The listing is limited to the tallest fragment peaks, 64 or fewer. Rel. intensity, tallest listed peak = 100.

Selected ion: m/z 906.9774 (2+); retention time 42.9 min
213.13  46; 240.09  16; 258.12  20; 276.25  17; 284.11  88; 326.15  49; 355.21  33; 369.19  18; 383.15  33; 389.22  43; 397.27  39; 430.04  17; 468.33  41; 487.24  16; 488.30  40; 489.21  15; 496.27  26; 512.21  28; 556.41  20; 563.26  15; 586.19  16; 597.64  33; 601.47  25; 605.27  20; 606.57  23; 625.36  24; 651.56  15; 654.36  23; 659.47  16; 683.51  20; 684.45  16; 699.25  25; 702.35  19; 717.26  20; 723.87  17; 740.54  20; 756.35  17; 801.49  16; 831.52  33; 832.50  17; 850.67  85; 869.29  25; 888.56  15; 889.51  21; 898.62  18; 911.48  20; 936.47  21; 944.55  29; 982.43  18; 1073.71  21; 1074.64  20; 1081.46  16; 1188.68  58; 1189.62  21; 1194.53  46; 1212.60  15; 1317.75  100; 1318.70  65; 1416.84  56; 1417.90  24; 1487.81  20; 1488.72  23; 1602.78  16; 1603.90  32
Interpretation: LPDAVEDEIETIVLEK
Probability correct: 99%
Mods: none
Molecular formula: C80H133N17O30
Error: -0.1 ppm
Intensity explained: 58%
Fragment matches:
276.25: y2
389.22: y3
488.30: y4
601.47: y5
702.35: y6
831.52: y7
944.55: y8
1073.71: y9
1188.68: y10
1317.75: y11
659.47: y11(2+)
1416.84: y12
1487.81: y13
1602.78: y14
850.67: y15(2+)
326.15: b3
397.27: b4
496.27: b5
625.36: b6
869.29: b8
982.43: b9
1212.60: b11
258.12: y2-18
1194.53: b11-18
369.19: a4
468.33: a5
489.21: y4 isotope
832.50: y7 isotope
1189.62: y10 isotope
1318.70: y11 isotope
1417.90: y12 isotope
1488.72: y13 isotope

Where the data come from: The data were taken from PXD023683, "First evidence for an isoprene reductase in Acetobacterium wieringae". Sample details: organism: enrichment culture (Acetobacterium wieringae and Comamonas sp.); material: cells; medium: H2/bicarbonate minimal medium; treatment: isoprene; time: 10 days. Protein cleavage by trypsin. Instrument and fragmentation method: Orbitrap Fusion Lumos, HCD. Low-resolution MS/MS; allow 0.5 m/z on fragment masses.